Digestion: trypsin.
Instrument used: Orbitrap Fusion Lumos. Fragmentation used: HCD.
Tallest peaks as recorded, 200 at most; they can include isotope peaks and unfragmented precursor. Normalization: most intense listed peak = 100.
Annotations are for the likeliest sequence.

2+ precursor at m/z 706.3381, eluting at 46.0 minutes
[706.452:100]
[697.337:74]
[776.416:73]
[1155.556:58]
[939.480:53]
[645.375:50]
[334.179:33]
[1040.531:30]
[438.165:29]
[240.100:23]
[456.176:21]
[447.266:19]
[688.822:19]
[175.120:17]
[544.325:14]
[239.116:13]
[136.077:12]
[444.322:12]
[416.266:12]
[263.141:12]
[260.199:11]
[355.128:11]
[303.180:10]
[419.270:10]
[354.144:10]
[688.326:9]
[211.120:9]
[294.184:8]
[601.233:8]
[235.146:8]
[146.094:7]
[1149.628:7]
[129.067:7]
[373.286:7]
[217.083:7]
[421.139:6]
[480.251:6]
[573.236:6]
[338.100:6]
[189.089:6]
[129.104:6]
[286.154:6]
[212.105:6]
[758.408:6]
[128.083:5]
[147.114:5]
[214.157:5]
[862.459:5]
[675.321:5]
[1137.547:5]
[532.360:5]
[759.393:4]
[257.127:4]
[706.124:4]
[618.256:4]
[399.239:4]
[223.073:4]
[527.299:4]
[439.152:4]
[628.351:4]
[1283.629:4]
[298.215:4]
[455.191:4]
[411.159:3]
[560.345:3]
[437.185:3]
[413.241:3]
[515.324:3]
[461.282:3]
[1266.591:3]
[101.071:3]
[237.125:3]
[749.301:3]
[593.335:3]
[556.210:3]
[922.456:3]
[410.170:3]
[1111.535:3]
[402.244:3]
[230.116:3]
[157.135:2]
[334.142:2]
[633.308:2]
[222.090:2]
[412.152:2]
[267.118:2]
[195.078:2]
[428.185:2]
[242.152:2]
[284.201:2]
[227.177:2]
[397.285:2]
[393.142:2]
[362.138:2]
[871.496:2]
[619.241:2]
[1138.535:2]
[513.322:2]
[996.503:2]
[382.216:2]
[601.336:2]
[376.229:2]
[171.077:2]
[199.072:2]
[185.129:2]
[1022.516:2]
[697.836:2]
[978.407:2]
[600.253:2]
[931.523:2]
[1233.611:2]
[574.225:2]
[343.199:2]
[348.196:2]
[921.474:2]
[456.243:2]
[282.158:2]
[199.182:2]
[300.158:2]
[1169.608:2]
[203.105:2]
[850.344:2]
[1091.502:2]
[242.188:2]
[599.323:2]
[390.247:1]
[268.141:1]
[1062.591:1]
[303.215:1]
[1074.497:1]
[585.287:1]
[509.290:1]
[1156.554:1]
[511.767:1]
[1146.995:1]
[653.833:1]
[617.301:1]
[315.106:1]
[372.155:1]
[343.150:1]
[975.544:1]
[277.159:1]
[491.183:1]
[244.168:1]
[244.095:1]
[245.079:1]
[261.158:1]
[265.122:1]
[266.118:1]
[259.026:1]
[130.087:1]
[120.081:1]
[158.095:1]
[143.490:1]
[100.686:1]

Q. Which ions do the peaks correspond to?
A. y1 +R = 175.120 | y2 +Q = 303.180 | y3 +L = 416.266 | y4 +Q = 544.325 | y5 +T = 645.375 | y6 +M = 776.416 | y7 +Y = 939.480 | y8 +T = 1040.531 | y9 +D = 1155.556 | y10 +Q = 1283.629 | b2 +QQ = 257.127 | b3 +D = 372.155 | y1-NH3 = 158.095 | y2-NH3 = 286.154 | y3-NH3 = 399.239 | y4-NH3 = 527.299 | y5-NH3 = 628.351 | y6-H2O = 758.408 | y6-NH3 = 759.393 | y7-H2O = 921.474 | y7-NH3 = 922.456 | y8-H2O = 1022.516 | y8-H2O²⁺ = 511.767 | y9-H2O = 1137.547 | y9-NH3 = 1138.535 | y10-NH3 = 1266.591 | y10-H2O²⁺ = 633.308 | b2-H2O = 239.116 | b2-NH3 = 240.100 | b3-H2O = 354.144 | b3-NH3 = 355.128 | b4-H2O = 455.191 | b4-NH3 = 456.176 | b5-H2O = 618.256 | b5-NH3 = 619.241 | b6-H2O = 749.301 | b7-H2O = 850.344 | b8-H2O = 978.407 | b9-H2O = 1091.502 | a1 = 101.071 | p-H2O²⁺ = 697.337 | int. DT-CO = 189.089 | int. DT-H2O = 199.072 | int. TQ-H2O = 212.105 | int. QL-CO = 214.157 | int. DT = 217.083 | int. TQ = 230.116 | int. TY-CO = 237.125 | int. QL = 242.152 | int. QD = 244.095 | int. TY = 265.122 | int. TQL = 343.199 | imm. Y = 136.077 | p-H2O²⁺ isotope = 697.836 | y9 isotope = 1156.554

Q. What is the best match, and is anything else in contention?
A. QQDTYMTQLQR
Confidence in the match: high

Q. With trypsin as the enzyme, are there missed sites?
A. No, none.

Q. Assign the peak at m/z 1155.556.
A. The signal at m/z 1155.556 corresponds to y9, namely the last 9 residues (DTYMTQLQR), charge 1+.

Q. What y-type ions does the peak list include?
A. y1, y2, y3, y4, y5, y6, y7, y8, y9 and y10.

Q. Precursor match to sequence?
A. Taking 706.3354 as the calculated m/z, the error equals +3.9 ppm.